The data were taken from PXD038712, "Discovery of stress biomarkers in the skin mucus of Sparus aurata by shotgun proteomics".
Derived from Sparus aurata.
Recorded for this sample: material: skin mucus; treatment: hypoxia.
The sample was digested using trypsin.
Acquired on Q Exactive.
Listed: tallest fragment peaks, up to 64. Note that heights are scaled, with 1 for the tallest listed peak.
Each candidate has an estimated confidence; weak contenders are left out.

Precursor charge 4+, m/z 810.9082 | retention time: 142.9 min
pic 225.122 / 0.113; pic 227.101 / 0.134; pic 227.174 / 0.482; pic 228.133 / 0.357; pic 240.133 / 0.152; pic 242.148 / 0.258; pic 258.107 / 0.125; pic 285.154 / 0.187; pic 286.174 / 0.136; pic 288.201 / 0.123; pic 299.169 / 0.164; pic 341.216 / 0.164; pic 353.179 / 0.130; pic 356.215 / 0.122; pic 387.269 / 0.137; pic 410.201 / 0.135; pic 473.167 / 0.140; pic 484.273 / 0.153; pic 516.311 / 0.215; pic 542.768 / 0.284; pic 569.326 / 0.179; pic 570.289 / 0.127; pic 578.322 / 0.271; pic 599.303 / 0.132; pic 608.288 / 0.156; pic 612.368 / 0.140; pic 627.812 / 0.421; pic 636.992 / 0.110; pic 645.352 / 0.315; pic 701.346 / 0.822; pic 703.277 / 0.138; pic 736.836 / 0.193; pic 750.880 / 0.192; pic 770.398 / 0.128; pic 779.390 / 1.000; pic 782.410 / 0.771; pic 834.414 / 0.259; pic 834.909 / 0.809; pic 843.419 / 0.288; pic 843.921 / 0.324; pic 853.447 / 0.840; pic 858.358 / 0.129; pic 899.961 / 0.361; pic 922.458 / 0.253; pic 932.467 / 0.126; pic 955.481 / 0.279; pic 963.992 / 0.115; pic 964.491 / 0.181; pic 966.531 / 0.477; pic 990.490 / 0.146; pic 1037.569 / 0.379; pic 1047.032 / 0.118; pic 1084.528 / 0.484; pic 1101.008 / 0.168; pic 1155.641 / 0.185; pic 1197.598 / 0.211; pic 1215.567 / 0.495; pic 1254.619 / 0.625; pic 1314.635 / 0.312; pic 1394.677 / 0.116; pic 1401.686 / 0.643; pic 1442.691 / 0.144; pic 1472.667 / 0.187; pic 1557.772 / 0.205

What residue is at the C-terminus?
Arginine, symbol R.

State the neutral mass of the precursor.
Taking the proton mass 1.00728 off the m/z and then multiplying by 4 gives 3239.604 Da.

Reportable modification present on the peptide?
Yes. Modification entry: carbamidomethylation on C19.

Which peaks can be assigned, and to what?
y2 = 288.201; y3 = 387.269; y4 = 516.311; y5 = 645.352; y6 = 782.410; y7 = 853.447; y7 3+ = 285.154; y8 = 966.531; y9 = 1037.569; y10 = 1197.598; y10 2+ = 599.303; y11 = 1254.619; y11 2+ = 627.812; y12 = 1401.686; y12 2+ = 701.346; y13 2+ = 750.880; y14 = 1557.772; y14 2+ = 779.390; y15 2+ = 843.419; y16 2+ = 899.961; y17 2+ = 963.992; b2 = 227.174; b3 = 356.215; b4 = 484.273; b5 = 612.368; b9 = 1084.528; b9 2+ = 542.768; b10 = 1215.567; b10 2+ = 608.288; b11 = 1314.635; b12 = 1442.691; y15-H2O 2+ = 834.414; y15-NH3 2+ = 834.909; y17-NH3 2+ = 955.481; int PE = 227.101; int VQ = 228.133; int QL = 242.148; int EQ = 258.107; int LQG = 299.169; int VQL = 341.216; int PEMD = 473.167; int PEMDMV = 703.277; y15 2+ iso1 = 843.921; y17 2+ iso1 = 964.491

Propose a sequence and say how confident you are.
  LLEQKPEMDMVQLQGVFGC(+57.02)ALAHEEVIR (0.99)

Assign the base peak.
The peak at m/z 779.390 belongs to y14 2+, i.e. the last 14 residues (GVFGCALAHEEVIR), charge 2+.

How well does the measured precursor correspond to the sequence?
From the calculated m/z, 810.9108, an error of -3.2 ppm follows.

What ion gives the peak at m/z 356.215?
m/z 356.215 is labelled b3, which refers to the first 3 residues (LLE), charge 1+.

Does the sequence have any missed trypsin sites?
None.